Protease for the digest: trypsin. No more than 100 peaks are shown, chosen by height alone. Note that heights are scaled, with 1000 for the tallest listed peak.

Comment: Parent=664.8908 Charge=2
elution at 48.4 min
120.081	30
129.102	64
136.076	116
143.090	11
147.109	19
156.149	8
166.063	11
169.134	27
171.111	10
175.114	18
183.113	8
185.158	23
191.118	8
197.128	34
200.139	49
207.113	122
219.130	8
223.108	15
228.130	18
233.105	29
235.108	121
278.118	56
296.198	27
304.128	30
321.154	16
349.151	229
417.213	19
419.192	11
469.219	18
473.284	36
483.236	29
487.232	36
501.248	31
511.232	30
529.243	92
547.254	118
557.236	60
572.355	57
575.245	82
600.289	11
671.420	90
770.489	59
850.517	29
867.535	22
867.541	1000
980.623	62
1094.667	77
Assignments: Imm-Y at 136.08 | int. PV-CO at 169.13 | int. PV at 197.13 | a2 at 207.11 | b2 at 235.11 | int. PVV at 296.20 | a3 at 321.15 | b3 at 349.15 | y4 at 473.28 | y5 at 572.36 | y6 at 671.42 | y7 at 770.49 | y8-NH3 at 850.52 | y8 at 867.54 | y9 at 980.62 | y10 at 1094.67
Peptide candidates:
- AYNLPVVVAINR: 0.99
Elemental formula: C61H101N17O16; Calculated mass: 1327.7612 Da; Intensity explained: 68%; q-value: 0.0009; Neutral mass: 1327.767 Da